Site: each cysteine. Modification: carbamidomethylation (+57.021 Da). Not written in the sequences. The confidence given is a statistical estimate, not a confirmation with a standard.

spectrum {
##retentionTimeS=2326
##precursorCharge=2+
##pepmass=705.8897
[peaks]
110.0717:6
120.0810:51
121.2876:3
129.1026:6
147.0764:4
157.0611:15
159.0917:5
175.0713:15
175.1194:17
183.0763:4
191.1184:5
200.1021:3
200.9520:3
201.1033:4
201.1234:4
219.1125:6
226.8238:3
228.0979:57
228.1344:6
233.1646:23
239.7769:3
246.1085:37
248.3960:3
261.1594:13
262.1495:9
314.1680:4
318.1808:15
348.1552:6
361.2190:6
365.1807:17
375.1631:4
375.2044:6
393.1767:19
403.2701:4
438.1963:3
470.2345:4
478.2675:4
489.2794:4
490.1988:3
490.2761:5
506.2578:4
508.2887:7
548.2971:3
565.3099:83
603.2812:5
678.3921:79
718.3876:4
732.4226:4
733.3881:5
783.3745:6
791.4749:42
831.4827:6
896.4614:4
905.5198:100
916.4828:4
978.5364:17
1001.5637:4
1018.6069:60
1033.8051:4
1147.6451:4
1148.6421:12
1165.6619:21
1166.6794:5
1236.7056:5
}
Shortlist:
1. SSAFLNLIGFVSR: 99%
Elemental formula: C65H103N17O18 | Error: -1.3 ppm | Protein match: Biliverdin reductase A (BLVRA, P53004) | Location: 33-45 | Organism: Homo sapiens | Measured neutral mass: 1409.765 Da
Fragment assignments:
  905.5198 y8
  565.3099 y5
  678.3921 y6
  1018.6069 y9
  228.0979 b3-H2O
  120.0810 imm(F)
  791.4749 y7
  246.1085 b3
  233.1646 FL-CO internal
  1165.6619 y10
  393.1767 b4
  365.1807 a4
  175.1194 y1
  318.1808 IGF internal
  157.0611 b2-H2O
  175.0713 b2
  261.1594 FL internal
  1148.6421 y10-NH3
  262.1495 y2
  508.2887 y4
  361.2190 y3
  219.1125 AF internal
  375.2044 FLN internal
  228.1344 LN internal
  733.3881 b7
  191.1184 AF-CO internal
  603.2812 b6-NH3
  1236.7056 y11
  490.2761 y4-H2O
  147.0764 a2
  478.2675 a5
  506.2578 b5
  1001.5637 y9-NH3
  375.1631 b4-H2O

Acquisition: The sample originates from Homo sapiens. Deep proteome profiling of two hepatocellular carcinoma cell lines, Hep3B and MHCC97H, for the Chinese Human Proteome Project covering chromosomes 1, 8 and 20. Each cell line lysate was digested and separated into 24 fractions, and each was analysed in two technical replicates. Fragmented by HCD.